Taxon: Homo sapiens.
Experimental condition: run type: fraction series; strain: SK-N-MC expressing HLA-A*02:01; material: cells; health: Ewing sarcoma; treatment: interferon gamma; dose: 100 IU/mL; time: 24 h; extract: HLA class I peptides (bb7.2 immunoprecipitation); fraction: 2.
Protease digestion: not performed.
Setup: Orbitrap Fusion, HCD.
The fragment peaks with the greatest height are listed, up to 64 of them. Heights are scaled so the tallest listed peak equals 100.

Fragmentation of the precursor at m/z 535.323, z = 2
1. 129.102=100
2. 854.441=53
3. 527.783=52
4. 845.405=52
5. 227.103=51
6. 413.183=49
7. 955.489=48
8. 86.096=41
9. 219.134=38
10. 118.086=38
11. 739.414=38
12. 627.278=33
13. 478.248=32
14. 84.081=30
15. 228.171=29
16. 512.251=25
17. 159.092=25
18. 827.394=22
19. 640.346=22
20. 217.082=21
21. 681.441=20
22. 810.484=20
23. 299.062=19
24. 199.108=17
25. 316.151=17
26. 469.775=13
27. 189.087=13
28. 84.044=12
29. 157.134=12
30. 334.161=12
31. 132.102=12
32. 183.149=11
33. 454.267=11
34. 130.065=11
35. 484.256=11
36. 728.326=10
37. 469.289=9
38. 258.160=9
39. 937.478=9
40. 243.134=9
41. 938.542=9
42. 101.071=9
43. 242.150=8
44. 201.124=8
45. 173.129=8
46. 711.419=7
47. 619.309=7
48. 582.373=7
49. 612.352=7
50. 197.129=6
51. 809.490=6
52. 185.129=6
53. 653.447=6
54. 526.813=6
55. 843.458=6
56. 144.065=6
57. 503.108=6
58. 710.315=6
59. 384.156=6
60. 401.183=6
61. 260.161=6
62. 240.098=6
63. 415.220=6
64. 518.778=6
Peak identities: y1 +L (132.10), y2 +Q (260.16), b2 +AL (185.13), b4 +QR (469.29), b5 +L (582.37), b6 +V (681.44), b7 +E (810.48), b8 +Q (938.54), b8++ (469.78), y2-H2O (242.15), y2-NH3 (243.13), a2 (157.13), a6 (653.45), parent-NH3++ (526.81), immonium E-H2O (84.04), immonium L/I (86.10), immonium Q (101.07)
Match: ALQRLVEQL [highly likely]
PTMs: none
Theoretical neutral mass: 1068.6291 Da
Cleavages seen: 6 of 8
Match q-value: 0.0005
Observed mass: 1068.631 Da
Stretches of unproven order: A1-L2, Q3-R4